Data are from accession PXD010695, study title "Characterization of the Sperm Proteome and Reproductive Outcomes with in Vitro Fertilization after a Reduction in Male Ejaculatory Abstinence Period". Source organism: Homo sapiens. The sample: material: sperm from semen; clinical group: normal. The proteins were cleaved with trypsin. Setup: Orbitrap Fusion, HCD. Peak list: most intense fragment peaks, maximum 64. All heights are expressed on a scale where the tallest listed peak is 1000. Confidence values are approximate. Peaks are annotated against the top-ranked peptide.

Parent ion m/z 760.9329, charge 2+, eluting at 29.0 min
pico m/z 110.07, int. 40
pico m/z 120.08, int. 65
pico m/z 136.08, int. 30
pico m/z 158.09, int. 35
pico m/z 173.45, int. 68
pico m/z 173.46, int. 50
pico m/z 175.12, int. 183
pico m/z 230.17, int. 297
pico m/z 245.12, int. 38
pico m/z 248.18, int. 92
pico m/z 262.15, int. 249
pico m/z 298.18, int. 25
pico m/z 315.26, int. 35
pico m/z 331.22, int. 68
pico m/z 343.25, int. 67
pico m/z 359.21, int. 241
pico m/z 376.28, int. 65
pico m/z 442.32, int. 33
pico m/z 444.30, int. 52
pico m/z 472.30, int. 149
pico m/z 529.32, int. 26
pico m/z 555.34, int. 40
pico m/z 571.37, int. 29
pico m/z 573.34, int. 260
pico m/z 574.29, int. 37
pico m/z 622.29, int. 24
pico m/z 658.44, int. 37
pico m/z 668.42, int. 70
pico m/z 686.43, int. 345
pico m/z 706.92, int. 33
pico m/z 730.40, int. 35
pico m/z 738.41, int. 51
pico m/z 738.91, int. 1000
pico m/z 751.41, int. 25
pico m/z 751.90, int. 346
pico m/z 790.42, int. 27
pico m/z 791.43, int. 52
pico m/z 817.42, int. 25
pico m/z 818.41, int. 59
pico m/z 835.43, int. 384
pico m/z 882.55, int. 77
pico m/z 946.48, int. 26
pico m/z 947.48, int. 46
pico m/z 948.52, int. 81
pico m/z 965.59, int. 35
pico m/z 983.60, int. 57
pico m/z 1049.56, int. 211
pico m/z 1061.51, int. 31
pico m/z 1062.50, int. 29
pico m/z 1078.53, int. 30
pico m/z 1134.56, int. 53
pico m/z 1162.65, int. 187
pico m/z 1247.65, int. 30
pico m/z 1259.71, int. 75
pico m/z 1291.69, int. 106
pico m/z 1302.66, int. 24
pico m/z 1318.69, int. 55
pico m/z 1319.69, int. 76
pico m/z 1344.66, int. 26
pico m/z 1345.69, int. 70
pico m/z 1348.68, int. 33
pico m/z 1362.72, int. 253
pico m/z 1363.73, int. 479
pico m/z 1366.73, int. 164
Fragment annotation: 120.08 = imm(F) | 158.09 = y1-NH3 | 175.12 = y1 | 230.17 = whole tag | 245.12 = y2-NH3 | 262.15 = y2 | 298.18 = PVT internal | 331.22 = a1 | 359.21 = b1 | 444.30 = a2 | 472.30 = b2 | 555.34 = b3-H2O | 573.34 = b3 | 574.29 = PVTFE internal | 622.29 = y5-NH3 | 658.44 = a4 | 668.42 = b4-H2O | 686.43 = b4 | 817.42 = y7-H2O | 818.41 = y7-NH3 | 835.43 = y7 | 882.55 = b6 | 948.52 = y8 | 965.59 = b7-H2O | 983.60 = b7 | 1049.56 = y9 | 1162.65 = y10 | 1259.71 = b9
Rank 1: [TMT6plex]-EITIPVTFESR (confidence 0.99)
Elemental formula: C66[13C]4H114N15[15N]O21
Monoisotopic mass: 1519.8449 Da
Explained intensity: 48%
Protein: Heat shock protein beta-1 (HSPB1, P04792)
Taxon: Homo sapiens
Precursor neutral mass: 1519.851 Da